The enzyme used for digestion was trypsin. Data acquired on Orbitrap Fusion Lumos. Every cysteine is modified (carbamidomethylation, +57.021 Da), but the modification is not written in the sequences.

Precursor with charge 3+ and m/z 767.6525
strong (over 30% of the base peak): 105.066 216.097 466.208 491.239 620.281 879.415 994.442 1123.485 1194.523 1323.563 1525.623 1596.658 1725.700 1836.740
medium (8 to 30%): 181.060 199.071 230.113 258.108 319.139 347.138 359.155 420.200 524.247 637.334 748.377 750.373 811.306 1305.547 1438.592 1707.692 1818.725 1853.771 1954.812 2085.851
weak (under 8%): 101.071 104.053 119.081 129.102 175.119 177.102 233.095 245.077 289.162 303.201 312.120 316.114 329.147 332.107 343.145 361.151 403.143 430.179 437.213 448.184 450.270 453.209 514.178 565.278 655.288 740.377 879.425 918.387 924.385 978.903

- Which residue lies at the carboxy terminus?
  Residue: arginine (R).

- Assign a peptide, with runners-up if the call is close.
  SQMTQEASDEAEDMKEAMNR
Estimated probability: 0.99

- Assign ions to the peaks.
  175.12  y1
289.16  y2
420.20  y3
491.24  y4
620.28  y5
748.38  y6
879.42  y7
994.44  y8
1123.49  y9
1194.52  y10
1323.56  y11
1438.59  y12
1525.62  y13
1596.66  y14
1725.70  y15
1853.77  y16
1954.81  y17
2085.85  y18
216.10  b2
347.14  b3
448.18  b4
1305.55  y11-18
1707.69  y15-18
1836.74  y16-17
918.39  y16-18^2
199.07  b2-17
430.18  b4-18
319.14  a3
230.11  int TQ
233.10  int MT
245.08  int DE
258.11  int QE
316.11  int DEA
329.15  int QEA
332.11  int SDE
343.15  int QMT-18
359.16  int TQE
361.15  int QMT
403.14  int EASD
101.07  Q immonium
104.05  M immonium

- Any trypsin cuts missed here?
  The chain stayed uncut after K15, which makes 1.